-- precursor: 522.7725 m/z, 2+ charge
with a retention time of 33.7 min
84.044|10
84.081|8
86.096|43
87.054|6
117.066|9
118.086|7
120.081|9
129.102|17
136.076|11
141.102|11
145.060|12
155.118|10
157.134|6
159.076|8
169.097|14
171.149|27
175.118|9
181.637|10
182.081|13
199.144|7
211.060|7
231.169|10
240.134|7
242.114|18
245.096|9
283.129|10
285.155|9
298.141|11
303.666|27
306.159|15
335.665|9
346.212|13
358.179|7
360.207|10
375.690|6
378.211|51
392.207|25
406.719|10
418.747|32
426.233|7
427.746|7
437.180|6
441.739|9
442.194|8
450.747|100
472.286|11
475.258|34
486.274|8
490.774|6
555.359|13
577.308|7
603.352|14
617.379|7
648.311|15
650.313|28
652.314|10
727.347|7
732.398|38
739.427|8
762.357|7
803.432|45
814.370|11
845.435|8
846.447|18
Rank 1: SGPAEKPM(ox)IV 99%
Modifications: oxidation on M8 | Explained intensity: 58% | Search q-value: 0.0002 | Precursor neutral mass: 1043.530 Da
Peak annotations: y8++ = 450.747 | y3 = 378.211 | y7 = 803.432 | imm(L/I) = 86.096 | y6 = 732.398 | y4 = 475.258 | y8-CH4SO++ = 418.747 | b7-NH3 = 650.313 | b3 = 242.114 | y5 = 603.352 | int(PA) = 169.097 | b2 = 145.060 | int(PAE) = 298.141 | b8 = 814.370 | int(PA-CO) = 141.102 | imm(E-H2O) = 84.044 | y2 = 231.169 | y8-H2O++ = 441.739 | a2 = 117.066 | int(PM(ox)) = 245.096 | b5 = 442.194 | int(KPM(ox)I) = 486.274 | imm(K-NH3) = 84.081 | int(PM(ox)I) = 358.179 | y1 = 118.086 | int(PAEK) = 426.233 | precursor-CH4SO++ = 490.774

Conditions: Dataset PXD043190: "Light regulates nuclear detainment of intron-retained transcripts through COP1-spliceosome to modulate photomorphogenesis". Sample source (organism): Arabidopsis thaliana. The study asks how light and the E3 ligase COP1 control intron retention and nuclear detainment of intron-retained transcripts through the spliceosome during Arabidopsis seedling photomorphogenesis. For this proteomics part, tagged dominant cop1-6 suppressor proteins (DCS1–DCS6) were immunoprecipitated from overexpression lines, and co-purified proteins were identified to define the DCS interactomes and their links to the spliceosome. The sample: genotype: DCS2 overexpression (YFP tag); treatment: immunoprecipitation bait DCS2 (YFP tag). The peptides result from digestion with trypsin. Acquisition details: instrument Orbitrap Fusion, fragmentation HCD.